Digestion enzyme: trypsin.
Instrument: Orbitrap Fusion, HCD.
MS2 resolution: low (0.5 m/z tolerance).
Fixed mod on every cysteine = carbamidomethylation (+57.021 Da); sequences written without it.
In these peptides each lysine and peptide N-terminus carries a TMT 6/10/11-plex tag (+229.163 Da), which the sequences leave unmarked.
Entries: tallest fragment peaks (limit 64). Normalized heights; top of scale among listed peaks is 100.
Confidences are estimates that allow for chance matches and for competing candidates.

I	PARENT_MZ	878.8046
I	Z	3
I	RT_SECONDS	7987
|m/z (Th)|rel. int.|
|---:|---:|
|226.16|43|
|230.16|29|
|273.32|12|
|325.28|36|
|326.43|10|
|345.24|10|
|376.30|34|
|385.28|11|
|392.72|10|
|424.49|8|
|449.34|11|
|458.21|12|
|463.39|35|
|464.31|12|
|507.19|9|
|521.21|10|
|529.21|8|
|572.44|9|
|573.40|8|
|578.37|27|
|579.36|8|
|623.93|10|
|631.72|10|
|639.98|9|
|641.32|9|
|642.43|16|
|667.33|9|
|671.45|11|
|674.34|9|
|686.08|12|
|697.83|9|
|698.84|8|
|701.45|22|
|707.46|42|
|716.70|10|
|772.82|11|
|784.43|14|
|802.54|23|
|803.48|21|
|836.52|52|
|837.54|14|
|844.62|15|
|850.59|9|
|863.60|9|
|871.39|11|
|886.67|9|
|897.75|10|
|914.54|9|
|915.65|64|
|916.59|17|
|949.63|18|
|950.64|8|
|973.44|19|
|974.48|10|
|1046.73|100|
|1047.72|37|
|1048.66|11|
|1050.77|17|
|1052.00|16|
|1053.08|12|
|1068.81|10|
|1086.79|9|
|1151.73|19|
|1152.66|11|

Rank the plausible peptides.
DVQETLMPQVLTTLEEDSK (confidence 0.99)

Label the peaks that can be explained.
m/z 376.30: y1
m/z 463.39: y2
m/z 578.37: y3
m/z 707.46: y4
m/z 836.52: y5
m/z 949.63: y6
m/z 1050.77: y7
m/z 1151.73: y8
m/z 345.24: b1
m/z 572.44: b3
m/z 701.45: b4
m/z 802.54: b5
m/z 915.65: b6
m/z 1046.73: b7
m/z 686.08: b10^2
m/z 1086.79: b17^2
m/z 464.31: y2 13C
m/z 579.36: y3 13C
m/z 837.54: y5 13C
m/z 916.59: b6 13C
m/z 950.64: y6 13C
m/z 1047.72: b7 13C
m/z 1152.66: y8 13C

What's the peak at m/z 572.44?
The peak at m/z 572.44 comes from b3, that is, the first 3 residues (DVQ), charge 1+.